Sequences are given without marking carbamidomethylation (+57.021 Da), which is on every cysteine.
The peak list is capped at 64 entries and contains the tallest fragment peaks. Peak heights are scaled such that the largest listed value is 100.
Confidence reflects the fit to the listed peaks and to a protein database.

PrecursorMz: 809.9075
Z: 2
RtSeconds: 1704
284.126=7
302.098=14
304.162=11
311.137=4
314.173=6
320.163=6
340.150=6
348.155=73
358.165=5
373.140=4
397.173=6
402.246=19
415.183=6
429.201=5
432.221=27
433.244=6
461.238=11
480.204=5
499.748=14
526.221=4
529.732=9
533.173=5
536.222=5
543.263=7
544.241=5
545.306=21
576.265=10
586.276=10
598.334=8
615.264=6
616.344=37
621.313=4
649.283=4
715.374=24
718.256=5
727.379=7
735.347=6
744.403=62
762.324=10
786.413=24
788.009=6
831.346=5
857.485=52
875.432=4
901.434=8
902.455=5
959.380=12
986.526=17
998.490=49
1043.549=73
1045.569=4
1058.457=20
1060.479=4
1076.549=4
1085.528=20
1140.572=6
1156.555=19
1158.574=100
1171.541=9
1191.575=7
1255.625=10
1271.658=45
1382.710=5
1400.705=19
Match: FAELDGEIQALQER
Confidence: near certain, 99%
Formula: C70H111N19O25
Precursor error: +0.4 ppm
Explained intensity: 62%
Organism: Myxococcus xanthus
Observed mass: 1617.800 Da
Identified fragments: internal DGE 302.10 | y2 304.16 | internal AEL 314.17 | a3 320.16 | b3 348.16 | internal ELDG 415.18 | internal AELD 429.20 | y3 432.22 | a4 433.24 | b4 461.24 | y4 545.31 | b5 576.27 | y5-H2O 598.33 | y5 616.34 | y6-NH3 727.38 | y6 744.40 | b7 762.32 | y7 857.49 | y8 986.53 | y9 1043.55 | y10-H2O 1140.57 | y10 1158.57 | y11 1271.66 | y12 1400.71

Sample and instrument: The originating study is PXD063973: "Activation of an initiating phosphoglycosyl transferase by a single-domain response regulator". The biological source of the sample is Myxococcus xanthus DK 1622. The sample: strain: DK1622 background; material: cells. Digested with trypsin. The fragmentation method was HCD, and the measurements were made on Orbitrap Exploris 480.